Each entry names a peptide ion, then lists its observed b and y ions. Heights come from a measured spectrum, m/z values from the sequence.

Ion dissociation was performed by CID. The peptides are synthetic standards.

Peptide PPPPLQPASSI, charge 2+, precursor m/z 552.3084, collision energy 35
195.113 1 b2
219.134 21 y2
292.166 1 b3
306.166 10 y3
377.203 1 y4
389.218 1 b4
474.256 98 y5
502.302 10 b5
602.314 10 y6
630.361 100 b6
715.398 1 y7
727.414 1 b7
798.451 35 b8
812.451 1 y8
885.483 45 b9
909.504 1 y9
972.515 19 b10

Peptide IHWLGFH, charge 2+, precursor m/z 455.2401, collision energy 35
156.077 7 y1
237.129 1 y4^2
251.150 57 b2
275.660 1 b4^2
303.145 2 y2
304.171 1 b5^2
330.169 1 y5^2
360.167 9 y3
398.698 67 y6^2
437.230 25 b3
473.251 13 y4
550.314 4 b4
607.335 1 b5
659.330 100 y5
754.404 11 b6
796.389 2 y6

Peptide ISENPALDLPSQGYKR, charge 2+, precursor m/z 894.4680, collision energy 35
303.214 1 y2
330.166 1 b3
444.209 4 b4
466.277 1 y3
474.767 1 y8^2
523.299 6 y4
532.280 1 y9^2
541.262 1 b5
588.822 2 y10^2
612.299 5 b6
624.341 4 y11^2
651.357 4 y5
672.867 32 y12^2
725.383 6 b7
729.889 23 y13^2
738.389 6 y6
794.410 9 y14^2
807.412 1 b15^2
835.442 96 y7
837.926 11 y15^2
840.410 34 b8
948.526 100 y8
953.494 11 b9
1050.547 1 b10
1063.553 60 y9
1137.579 1 b11
1176.637 21 y10
1247.674 9 y11
1265.637 2 b12
1322.659 1 b13
1344.727 32 y12
1458.770 2 y13
1485.722 1 b14
1587.812 1 y14
1613.817 3 b15
1674.845 1 y15

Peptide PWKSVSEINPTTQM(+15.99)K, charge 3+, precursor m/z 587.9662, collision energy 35
206.621 1 b3^2
250.137 1 b4^2
262.131 3 y4^2
284.139 6 b2
294.148 1 y2
343.187 11 b6^2
361.181 51 y6^2
407.708 8 b7^2
412.234 8 b3
418.203 24 y7^2
422.207 4 y3
464.250 32 b8^2
499.266 37 b4
521.272 60 b9^2
523.254 25 y4
539.266 9 y9^2
582.782 26 y10^2
598.335 6 b5
620.322 8 b11^2
624.302 16 y5
632.316 9 y11^2
670.846 5 b12^2
685.367 6 b6
721.355 100 y6
739.880 12 y13^2
808.393 7 b14^2
814.409 11 b7
832.919 6 y14^2
835.398 29 y7
927.493 18 b8
948.482 6 y8
1041.536 18 b9
1077.525 1 y9
1138.589 1 b10

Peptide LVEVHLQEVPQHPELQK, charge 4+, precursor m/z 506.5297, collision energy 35
147.113 1 y1
213.160 100 b2
251.141 1 y6^3
259.153 1 y4^2
289.668 1 b5^2
307.679 9 y5^2
326.179 3 y8^3
342.202 9 b3
346.211 2 b6^2
359.201 2 y9^3
376.208 7 y6^2
388.255 4 y3
402.216 1 y10^3
410.240 5 b7^2
440.238 3 y7^2
441.271 2 b4
444.902 2 y11^3
470.589 25 b12^3
474.761 12 b8^2
482.596 23 y12^3
488.764 84 y8^2
502.940 1 b13^3
517.298 2 y4
524.295 8 b9^2
528.283 91 y13^3
538.298 34 y9^2
572.822 1 b10^2
578.330 12 b5
583.649 2 b15^3
614.351 37 y5
626.335 10 b16^3
666.849 19 y11^2
691.414 6 b6
723.391 31 y12^2
751.410 9 y6
791.920 11 y13^2
818.428 5 b14^2
819.472 2 b7
879.468 1 y7
905.976 1 y15^2
948.515 4 b8
976.521 6 y8
1047.583 3 b9
1075.589 1 y9
1204.632 1 y10
1272.695 1 b11
1332.691 1 y11

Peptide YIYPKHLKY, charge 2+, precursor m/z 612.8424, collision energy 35
182.081 1 y1
277.155 34 b2
310.176 11 y2
333.186 1 b5^2
344.711 3 y5^2
393.237 6 y6^2
423.260 5 y3
440.218 12 b3
458.258 2 b7^2
474.769 79 y7^2
522.305 100 b8^2
531.311 17 y8^2
537.271 1 b4
560.319 13 y4
665.366 2 b5
688.414 4 y5
785.467 80 y6
802.425 2 b6
915.509 29 b7
948.530 51 y7
1043.604 1 b8
1061.614 1 y8

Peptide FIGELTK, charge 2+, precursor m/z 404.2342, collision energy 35
147.113 1 y1
248.160 1 y2
261.160 25 b2
274.158 1 y5^2
318.181 1 b3
330.700 1 y6^2
361.245 1 y3
447.224 1 b4
490.287 1 y4
547.309 100 y5
560.308 1 b5
660.393 4 y6
661.356 2 b6

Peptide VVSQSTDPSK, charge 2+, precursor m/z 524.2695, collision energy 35
199.144 20 b2
234.145 2 y2
274.140 2 y5^2
286.176 11 b3
331.198 19 y3
414.235 7 b4
425.201 19 y8^2
446.225 11 y4
474.735 14 y9^2
501.267 24 b5
547.272 7 y5
602.314 10 b6
634.304 14 y6
717.341 17 b7
762.363 59 y7
814.394 3 b8
849.395 100 y8
901.426 12 b9
948.463 2 y9

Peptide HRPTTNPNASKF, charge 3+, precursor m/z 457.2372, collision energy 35
147.587 1 b2^2
147.594 1 y2^2
166.086 18 y1
191.110 1 y3^2
196.114 1 b3^2
246.638 1 b4^2
294.167 20 b2
294.181 20 y2
297.161 4 b5^2
332.177 52 y6^2
354.183 100 b6^2
381.213 13 y3
389.198 3 y7^2
391.220 9 b3
402.709 65 b7^2
439.722 13 y8^2
452.250 21 y4
490.246 10 y9^2
492.268 1 b4
495.249 26 b9^2
538.765 99 b10^2
538.772 99 y10^2
566.293 7 y5
593.315 5 b5
602.813 46 b11^2
616.823 8 y11^2
663.346 31 y6
707.358 50 b6
777.389 2 y7
804.411 1 b7
878.437 1 y8
918.454 1 b8
989.491 1 b9
1076.523 1 b10
1076.537 1 y10